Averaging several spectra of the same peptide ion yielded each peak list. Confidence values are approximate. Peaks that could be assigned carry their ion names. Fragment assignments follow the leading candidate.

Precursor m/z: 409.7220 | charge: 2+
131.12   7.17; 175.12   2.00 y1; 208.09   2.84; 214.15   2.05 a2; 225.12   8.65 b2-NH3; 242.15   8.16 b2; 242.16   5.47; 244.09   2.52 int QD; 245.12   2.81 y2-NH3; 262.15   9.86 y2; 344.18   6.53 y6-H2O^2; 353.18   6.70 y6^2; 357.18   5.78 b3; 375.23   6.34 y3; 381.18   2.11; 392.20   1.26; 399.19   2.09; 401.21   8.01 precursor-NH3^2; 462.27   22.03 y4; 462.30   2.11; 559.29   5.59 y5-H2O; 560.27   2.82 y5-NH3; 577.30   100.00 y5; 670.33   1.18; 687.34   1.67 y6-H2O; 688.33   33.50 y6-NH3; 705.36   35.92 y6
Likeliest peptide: LQDSISR, probability 0.99
Mods: none; Explained intensity: 92%; Backbone bonds with an ion: 6 of 6

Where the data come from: Sampled organism(s): Zea mays. Fragmentation | CID.